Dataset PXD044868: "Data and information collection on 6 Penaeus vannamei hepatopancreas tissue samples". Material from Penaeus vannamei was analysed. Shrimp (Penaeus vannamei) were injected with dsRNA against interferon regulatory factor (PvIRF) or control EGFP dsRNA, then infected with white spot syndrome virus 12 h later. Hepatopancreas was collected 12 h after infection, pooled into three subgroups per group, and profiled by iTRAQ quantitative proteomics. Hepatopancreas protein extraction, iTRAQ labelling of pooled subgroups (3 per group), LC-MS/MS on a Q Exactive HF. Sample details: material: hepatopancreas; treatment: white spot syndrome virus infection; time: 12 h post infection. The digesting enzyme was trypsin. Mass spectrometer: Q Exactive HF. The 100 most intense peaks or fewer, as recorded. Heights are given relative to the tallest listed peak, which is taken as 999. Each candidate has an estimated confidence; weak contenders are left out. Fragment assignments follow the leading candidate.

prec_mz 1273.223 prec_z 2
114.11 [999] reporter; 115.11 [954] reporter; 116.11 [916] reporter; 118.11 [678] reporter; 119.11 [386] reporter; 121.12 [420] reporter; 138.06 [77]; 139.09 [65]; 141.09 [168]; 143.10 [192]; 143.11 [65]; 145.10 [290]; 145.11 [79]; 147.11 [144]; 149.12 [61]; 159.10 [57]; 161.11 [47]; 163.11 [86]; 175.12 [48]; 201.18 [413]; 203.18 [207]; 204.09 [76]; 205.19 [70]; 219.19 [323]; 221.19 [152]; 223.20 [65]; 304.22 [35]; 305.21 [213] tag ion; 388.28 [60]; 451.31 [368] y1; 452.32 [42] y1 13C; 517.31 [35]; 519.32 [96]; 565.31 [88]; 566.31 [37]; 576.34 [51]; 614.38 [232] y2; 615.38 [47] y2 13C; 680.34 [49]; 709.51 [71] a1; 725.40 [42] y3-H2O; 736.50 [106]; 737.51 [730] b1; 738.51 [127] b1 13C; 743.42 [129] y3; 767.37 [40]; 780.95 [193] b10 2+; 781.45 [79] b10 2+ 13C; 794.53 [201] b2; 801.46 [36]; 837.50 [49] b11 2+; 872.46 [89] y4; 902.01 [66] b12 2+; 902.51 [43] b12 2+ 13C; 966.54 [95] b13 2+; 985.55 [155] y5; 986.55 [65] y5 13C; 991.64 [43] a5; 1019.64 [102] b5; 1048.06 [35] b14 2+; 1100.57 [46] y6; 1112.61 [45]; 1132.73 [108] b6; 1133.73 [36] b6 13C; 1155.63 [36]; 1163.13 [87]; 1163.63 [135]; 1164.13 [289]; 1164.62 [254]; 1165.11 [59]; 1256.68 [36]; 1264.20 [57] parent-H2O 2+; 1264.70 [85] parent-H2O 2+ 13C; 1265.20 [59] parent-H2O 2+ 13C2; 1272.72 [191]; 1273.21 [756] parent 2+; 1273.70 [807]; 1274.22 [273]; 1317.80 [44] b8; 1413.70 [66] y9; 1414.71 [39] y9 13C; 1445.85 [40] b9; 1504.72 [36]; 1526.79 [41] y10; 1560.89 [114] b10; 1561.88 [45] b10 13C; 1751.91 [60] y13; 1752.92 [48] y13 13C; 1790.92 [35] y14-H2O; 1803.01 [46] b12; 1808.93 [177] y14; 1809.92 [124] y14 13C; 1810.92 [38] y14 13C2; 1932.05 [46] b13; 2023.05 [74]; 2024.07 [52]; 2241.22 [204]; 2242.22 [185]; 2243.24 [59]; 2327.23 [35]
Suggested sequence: [iTRAQ8plex]-K[iTRAQ8plex]GPGALGQQDLEEYK[iTRAQ8plex]
Estimated probability: 99%
Other possibilities: none close
Molecular formula: C92[13C]21H185N28[15N]3O34; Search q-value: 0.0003; Protein: Angiotensin-converting enzyme (C7M84_002895, A0A3R7PPB7); Position in protein: 76-90; Taxon: Penaeus vannamei; Observed mass: 2544.431 Da; Residues the ladder does not order: P3-A5, G7-Q8